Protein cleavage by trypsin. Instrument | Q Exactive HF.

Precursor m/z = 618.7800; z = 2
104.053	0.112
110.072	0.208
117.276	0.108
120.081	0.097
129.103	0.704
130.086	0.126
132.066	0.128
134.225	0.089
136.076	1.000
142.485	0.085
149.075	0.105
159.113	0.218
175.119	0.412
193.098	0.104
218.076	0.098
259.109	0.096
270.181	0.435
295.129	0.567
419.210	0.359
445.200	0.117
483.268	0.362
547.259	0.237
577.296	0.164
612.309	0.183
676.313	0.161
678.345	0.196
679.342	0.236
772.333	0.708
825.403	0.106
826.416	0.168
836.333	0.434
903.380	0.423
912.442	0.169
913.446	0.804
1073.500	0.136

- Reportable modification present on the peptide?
  Yes, the following: carbamidomethylation on C5 and oxidation on M10.

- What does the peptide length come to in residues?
  11 residues.

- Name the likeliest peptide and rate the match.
    VGLMC(cam)EGAPM(ox)R (high, 99%)

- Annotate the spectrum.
  imm. M: 104.053
a2+: 129.103
y1+: 175.119
b3+: 270.181
y3+: 419.210
y5-CH4SO+: 483.268
y5+: 547.259
y6-CH4SO+: 612.309
y6+: 676.313
y7+: 836.333
y8-CH4SO+: 903.380

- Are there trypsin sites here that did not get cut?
  Count: 0.

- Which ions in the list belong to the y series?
  y1, y3, y5, y6 and y7.

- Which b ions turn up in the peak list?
  b3.

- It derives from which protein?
  Aminomethyltransferase, mitochondrial (AMT, P48728), residues 321 to 331.